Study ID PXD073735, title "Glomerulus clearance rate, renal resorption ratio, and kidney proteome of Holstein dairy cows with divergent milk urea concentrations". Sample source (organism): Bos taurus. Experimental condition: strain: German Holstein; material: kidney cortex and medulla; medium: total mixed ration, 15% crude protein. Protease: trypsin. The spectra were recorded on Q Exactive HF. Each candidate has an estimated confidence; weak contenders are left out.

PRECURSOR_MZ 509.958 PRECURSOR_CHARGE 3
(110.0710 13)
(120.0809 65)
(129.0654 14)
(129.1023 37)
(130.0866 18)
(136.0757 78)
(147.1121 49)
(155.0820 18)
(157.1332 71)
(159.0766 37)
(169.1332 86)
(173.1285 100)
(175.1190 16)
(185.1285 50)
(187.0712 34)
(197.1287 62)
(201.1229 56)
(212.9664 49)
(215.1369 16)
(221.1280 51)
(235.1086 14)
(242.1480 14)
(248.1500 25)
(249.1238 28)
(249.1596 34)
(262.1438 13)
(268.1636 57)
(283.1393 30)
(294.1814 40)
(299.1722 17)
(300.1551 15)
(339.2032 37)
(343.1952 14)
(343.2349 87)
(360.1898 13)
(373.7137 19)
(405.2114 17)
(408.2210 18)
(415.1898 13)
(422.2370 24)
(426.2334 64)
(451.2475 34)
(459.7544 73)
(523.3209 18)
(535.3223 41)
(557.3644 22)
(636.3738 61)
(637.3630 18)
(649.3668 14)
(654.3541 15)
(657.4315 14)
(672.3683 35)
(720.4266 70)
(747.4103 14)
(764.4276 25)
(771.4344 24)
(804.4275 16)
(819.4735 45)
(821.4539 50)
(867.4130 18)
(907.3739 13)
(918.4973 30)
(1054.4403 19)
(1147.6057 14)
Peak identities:
120.0809	imm. F
129.1023	y1-H2O
130.0866	y1-NH3
147.1121	y1
157.1332	a2
185.1285	b2
242.1480	int(VAA)
268.1636	y4++
283.1393	int(PGQ)
294.1814	y2
339.2032	int(APVA)
343.1952	int(QTL)
373.7137	y6-H2O++
405.2114	y3-NH3
422.2370	y3
426.2334	int(PVAAS)
451.2475	y8-NH3++
459.7544	y8++
523.3209	b6
535.3223	y4
636.3738	y5
672.3683	y13++
747.4103	y6-NH3
764.4276	b9
804.4275	y7-NH3
821.4539	y7
918.4973	y8
1147.6057	y11
Likeliest peptide: LAPVAASPGQTLQFK
ID confidence: 99%
Elemental formula: C70H114N18O20; Monoisotopic mass: 1526.8457 Da; Share of listed intensity explained: 46%; Bond coverage: 11 of 14; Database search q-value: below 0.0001; Species: Bos taurus